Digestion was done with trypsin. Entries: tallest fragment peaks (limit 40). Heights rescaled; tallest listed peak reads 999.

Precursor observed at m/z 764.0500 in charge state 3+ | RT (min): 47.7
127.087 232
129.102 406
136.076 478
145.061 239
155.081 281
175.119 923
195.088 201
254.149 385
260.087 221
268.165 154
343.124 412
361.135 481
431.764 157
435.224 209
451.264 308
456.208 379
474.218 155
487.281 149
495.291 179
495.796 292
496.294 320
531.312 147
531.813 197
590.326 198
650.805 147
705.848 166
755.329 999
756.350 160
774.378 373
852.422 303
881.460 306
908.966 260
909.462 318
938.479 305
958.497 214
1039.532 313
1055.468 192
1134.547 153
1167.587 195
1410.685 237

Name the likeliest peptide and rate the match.
SGDTIIGVHGWQTGPGHTNTVR
Probability correct: 0.99
Not ruled out: n/a

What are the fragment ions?
internal-GP-CO at 127.087, b2 at 145.061, internal-GP at 155.081, y1 at 175.119, internal-HG at 195.088, b3 at 260.087, b4-H2O at 343.124, b4 at 361.135, b5-H2O at 456.208, b5 at 474.218, y5 at 590.326, y13(2+) at 705.848, y14(2+) at 774.378, y16(2+) at 852.422, y8 at 881.460, y17(2+) at 908.966, y17(2+) iso1 at 909.462, y9 at 938.479, y10 at 1039.532, y11 at 1167.587, y13 at 1410.685

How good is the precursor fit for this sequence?
Error in ppm: +1.4 (calculated m/z 764.0490).

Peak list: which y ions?
y1, y5, y8, y9, y10, y11, y13, y14, y16 and y17.

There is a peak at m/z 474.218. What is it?
m/z 474.218: b5, the first 5 residues (SGDTI), charge 1+.